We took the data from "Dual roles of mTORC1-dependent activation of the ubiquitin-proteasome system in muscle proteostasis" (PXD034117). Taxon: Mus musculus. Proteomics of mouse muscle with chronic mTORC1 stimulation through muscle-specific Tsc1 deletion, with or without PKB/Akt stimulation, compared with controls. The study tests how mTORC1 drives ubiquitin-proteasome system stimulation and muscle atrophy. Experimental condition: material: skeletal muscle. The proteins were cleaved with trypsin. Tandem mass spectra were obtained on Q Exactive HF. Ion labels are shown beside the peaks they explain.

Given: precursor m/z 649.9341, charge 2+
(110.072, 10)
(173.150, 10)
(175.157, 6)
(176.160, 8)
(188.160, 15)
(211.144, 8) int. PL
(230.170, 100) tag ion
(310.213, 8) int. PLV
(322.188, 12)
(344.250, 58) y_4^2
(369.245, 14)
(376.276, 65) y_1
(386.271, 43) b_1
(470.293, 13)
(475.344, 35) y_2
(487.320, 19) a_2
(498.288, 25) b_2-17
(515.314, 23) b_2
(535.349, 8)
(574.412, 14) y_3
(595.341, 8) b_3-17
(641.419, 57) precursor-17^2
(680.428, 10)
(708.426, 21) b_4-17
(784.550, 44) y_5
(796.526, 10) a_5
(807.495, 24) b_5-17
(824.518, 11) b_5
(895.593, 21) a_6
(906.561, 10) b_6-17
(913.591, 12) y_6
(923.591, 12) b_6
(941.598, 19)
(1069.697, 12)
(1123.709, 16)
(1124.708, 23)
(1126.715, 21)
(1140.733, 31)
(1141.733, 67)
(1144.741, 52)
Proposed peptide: [TMT6plex]-REPLVVK[TMT6plex] (99%)
Modified residues: a TMT 6/10/11-plex tag on the N-terminus and a TMT 6/10/11-plex tag on K7
Share of listed intensity explained: 65%
Cleavages seen: 6 of 6
Protein: Obscurin (Obscn, A2AAJ9)
Protein's organism: Mus musculus
Order not fixed by the main ion series: none